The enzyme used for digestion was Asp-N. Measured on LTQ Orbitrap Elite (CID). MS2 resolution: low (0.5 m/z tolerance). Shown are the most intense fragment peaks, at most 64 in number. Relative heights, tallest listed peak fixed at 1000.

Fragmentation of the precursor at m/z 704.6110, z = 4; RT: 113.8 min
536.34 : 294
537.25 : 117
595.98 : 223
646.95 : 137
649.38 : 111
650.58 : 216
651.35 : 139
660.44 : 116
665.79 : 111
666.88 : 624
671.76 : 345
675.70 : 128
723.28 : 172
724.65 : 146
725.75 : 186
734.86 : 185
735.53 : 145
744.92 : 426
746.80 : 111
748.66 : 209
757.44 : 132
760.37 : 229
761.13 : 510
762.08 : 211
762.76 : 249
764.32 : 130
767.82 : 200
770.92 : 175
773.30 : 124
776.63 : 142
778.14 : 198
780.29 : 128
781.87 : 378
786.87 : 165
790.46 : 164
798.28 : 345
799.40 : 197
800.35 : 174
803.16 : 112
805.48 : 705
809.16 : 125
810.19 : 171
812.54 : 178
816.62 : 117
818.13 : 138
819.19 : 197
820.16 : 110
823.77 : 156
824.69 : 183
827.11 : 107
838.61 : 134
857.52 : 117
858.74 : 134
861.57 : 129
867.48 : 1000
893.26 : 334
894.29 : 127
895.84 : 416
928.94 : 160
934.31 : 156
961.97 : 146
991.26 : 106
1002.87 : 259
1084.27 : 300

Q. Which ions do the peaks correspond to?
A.
536.34: y4
649.38: y5 +L
812.54: y6 +Y
893.26: y15^2
867.48: y21^3
1084.27: b18^2
761.13: b19^3 +L
895.84: b22^3 +FTR
805.48: b6 or y20^3
537.25: y4 M+1

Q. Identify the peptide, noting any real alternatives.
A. DTWELC[+57.0215]LLPGHRIGEPEYLFTRI (98%)

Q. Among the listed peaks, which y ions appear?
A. y4, y5, y6, y15 and y21.

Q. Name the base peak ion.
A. m/z 867.48 is assigned as y21^3, that is, the last 21 residues (WELCLLPGHRIGEPEYLFTRI), charge 3+.

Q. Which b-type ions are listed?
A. b18, b19 and b22.